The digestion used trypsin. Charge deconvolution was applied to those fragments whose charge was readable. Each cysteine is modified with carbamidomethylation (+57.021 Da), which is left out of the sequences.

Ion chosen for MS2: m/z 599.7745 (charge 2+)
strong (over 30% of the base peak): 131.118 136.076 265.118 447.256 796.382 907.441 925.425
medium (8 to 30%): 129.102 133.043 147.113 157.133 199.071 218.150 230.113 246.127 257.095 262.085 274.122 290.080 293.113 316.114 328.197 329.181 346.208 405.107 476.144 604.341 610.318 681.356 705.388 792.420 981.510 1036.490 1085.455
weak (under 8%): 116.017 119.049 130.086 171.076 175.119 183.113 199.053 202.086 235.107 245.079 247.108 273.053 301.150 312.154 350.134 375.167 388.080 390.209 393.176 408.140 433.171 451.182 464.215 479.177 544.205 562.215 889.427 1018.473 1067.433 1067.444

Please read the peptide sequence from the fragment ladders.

Precursor: m/z 599.7745; charge: 2+; neutral mass: 1197.534 Da.

y ladder, starting at 19.018 for water plus a proton, read from the C-terminus:
y1 147.113: +128.095 = K
y2 218.150: +71.037 = A
y3 346.208: +128.058 = Q
y4 447.256: +101.048 = T
y5 610.318: +163.062 = Y
y6 681.356: +71.038 = A
y7 796.382: +115.026 = D
y8 925.425: +129.043 = E
y9 1085.455: +160.030 = C(+57.02)
Gap between the last y ion and the whole peptide (MH+): 113.09 = L/I

Record: peptide ICEDAYTQAK, matched; mass 1197.534 Da, calculated. These steps cannot tell L from I.

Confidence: near certain, 99%
Marked peaks: 147.113 is y1, 218.150 is y2, 346.208 is y3, 447.256 is y4, 610.318 is y5, 681.356 is y6, 796.382 is y7, 925.425 is y8, 1085.455 is y9, 274.122 is b2, 129.102 is y1-H2O, 130.086 is y1-NH3, 328.197 is y3-H2O, 329.181 is y3-NH3, 1067.444 is y9-H2O, 246.127 is a2, 375.167 is a3, 230.113 is internal-TQ, 235.107 is internal-AY, 247.108 is internal-YT-H2O, 262.085 is internal-CE-CO, 265.118 is internal-YT, 290.080 is internal-CE, 301.150 is internal-TQA, 316.114 is internal-EDA, 350.134 is internal-DAY, 393.176 is internal-YTQ, 405.107 is internal-CED, 451.182 is internal-DAYT, 464.215 is internal-AYTQ, 476.144 is internal-CEDA, 479.177 is internal-EDAY, 133.043 is C(cam) immonium, 136.076 is Y immonium